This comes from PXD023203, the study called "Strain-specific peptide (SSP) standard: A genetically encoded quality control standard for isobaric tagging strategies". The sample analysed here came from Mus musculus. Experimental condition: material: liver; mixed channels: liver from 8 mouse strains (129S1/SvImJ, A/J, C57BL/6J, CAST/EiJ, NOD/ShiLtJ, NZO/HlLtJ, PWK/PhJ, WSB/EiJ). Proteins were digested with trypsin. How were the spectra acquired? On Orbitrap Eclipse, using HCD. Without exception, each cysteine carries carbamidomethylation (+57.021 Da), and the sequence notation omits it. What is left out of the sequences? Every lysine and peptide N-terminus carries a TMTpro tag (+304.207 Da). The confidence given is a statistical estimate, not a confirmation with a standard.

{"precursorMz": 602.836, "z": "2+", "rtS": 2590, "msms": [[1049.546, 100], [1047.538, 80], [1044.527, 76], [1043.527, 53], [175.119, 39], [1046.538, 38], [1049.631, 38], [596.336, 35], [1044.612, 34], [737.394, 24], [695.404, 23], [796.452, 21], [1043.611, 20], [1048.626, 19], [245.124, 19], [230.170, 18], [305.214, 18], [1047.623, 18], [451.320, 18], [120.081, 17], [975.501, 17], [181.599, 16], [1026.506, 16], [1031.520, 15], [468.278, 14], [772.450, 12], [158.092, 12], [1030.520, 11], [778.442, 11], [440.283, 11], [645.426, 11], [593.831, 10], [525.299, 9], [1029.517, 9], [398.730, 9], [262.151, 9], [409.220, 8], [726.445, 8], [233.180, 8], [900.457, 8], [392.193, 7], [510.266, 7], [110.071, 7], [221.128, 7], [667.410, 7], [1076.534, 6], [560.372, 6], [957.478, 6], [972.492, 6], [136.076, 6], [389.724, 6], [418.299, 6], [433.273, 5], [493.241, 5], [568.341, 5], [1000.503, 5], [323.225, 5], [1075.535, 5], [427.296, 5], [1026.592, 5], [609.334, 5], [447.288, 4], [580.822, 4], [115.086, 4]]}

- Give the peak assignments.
  175.12 [y1 +R], 262.15 [y2 +S], 409.22 [y3 +F], 510.27 [y4 +T], 609.33 [y5 +V], 737.39 [y7 +GA], 468.28 [b1 +Y], 525.30 [b2 +G], 596.34 [b3 +A], 695.40 [b4 +V], 796.45 [b5 +T], 158.09 [y1-NH3], 245.12 [y2-NH3], 392.19 [y3-NH3], 493.24 [y4-NH3], 778.44 [b5-H2O], 440.28 [a1], 568.34 [a3], 667.41 [a4], 593.83 [precursor-H2O++], 120.08 [immonium F], 136.08 [immonium Y], 305.21 [tag ion]

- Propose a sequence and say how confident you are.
  YGAVTFSR
Confidence: very high

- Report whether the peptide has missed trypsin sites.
  None.

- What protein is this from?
  Murinoglobulin-1 (Mug1, P28665), residues 1266 to 1273; number of other genes with the same peptide: 1.